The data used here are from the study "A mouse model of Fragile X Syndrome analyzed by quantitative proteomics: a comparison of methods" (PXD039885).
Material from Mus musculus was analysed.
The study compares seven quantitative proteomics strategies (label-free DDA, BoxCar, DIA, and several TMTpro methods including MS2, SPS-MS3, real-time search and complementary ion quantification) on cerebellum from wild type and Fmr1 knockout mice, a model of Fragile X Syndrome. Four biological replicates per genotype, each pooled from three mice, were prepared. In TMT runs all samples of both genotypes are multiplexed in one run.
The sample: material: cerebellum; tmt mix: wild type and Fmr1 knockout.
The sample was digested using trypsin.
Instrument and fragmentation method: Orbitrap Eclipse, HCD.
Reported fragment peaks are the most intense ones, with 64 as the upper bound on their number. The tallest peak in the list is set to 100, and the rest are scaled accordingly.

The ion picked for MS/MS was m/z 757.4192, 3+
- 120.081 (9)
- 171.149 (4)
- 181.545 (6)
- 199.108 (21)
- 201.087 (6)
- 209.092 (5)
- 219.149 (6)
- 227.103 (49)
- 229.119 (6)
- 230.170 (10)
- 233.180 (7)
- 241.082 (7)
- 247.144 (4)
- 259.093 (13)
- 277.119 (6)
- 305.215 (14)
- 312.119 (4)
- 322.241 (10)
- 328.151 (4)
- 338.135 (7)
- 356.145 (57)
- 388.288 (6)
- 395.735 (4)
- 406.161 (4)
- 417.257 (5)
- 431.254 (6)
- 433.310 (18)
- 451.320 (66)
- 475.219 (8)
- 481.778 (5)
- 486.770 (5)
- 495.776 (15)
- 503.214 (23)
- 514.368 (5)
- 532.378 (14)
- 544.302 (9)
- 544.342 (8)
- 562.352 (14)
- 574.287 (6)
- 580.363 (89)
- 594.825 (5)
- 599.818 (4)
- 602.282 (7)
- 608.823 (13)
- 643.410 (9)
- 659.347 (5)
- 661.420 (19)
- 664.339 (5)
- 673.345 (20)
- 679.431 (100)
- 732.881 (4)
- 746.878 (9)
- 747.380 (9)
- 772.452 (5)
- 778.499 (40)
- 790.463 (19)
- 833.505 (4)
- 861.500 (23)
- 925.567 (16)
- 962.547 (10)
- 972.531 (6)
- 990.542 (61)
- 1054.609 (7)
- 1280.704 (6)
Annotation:
451.320 y1
580.363 y2
679.431 y3
778.499 y4
925.567 y5
1054.609 y6
1280.704 y8
532.378 b2
661.420 b3
790.463 b4
395.735 b4++
861.500 b5
431.254 b5++
990.542 b6
495.776 b6++
544.302 b7++
608.823 b8++
673.345 b9++
746.878 b10++
433.310 y1-H2O
562.352 y2-H2O
514.368 b2-H2O
643.410 b3-H2O
772.452 b4-H2O
972.531 b6-H2O
486.770 b6-H2O++
599.818 b8-H2O++
664.339 b9-H2O++
833.505 a5
962.547 a6
199.108 internal EP-CO
201.087 internal EA
209.092 internal EP-H2O
219.149 internal FV-CO
227.103 internal EP
229.119 internal VE
241.082 internal EE-H2O
247.144 internal FV
259.093 internal EE
277.119 internal EF
338.135 internal EPE-H2O
356.145 internal EPE
406.161 internal EEF
503.214 internal PEEF
602.282 internal PEEFV
120.081 immonium F
305.215 whole tag
747.380 b10++ isotope
Best candidate: K[TMTpro]VEEAEPEEFVVEK[TMTpro], 50%; alternatively [TMTpro]-KVEEAEPEEFVVEK[TMTpro], 50%
From protein: Chromobox protein homolog 3 (Cbx3, P23198) | Location: 21-34 | Protein's organism: Mus musculus | Precursor neutral mass: 2269.236 Da